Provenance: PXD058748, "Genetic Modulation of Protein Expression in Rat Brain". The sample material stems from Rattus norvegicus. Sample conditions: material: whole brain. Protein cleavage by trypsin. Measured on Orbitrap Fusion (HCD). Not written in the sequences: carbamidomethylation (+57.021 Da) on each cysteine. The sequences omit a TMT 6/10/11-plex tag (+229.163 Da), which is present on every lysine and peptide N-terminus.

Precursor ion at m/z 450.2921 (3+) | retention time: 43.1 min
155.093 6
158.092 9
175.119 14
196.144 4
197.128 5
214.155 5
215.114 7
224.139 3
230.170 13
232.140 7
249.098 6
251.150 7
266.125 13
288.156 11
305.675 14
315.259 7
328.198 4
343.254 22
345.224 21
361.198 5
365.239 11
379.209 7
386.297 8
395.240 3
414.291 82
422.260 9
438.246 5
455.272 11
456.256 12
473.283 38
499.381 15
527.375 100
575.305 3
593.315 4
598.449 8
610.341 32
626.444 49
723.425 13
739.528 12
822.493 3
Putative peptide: LALVLHQLGR (99%)
Modifications: only the fixed ones; Elemental formula: C59[13C]4H110N17[15N]O14; Explained intensity: 88%; Bonds covered: 9 of 9; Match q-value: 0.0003; Organism: Rattus norvegicus; Neutral mass: 1347.854 Da; Order not fixed by the main ion series: none
Matched peaks:
158.092 y1-NH3
175.119 y1
215.114 y2-NH3
230.170 whole tag
232.140 y2
251.150 internal LH
266.125 internal HQ
305.675 y5++
315.259 a1
328.198 y3-NH3
343.254 b1
345.224 y3
379.209 internal LHQ
386.297 a2
414.291 b2
455.272 y4-H2O
456.256 y4-NH3
473.283 y4
499.381 a3
527.375 b3
593.315 y5-NH3
598.449 a4
610.341 y5
626.444 b4
723.425 y6
739.528 b5
822.493 y7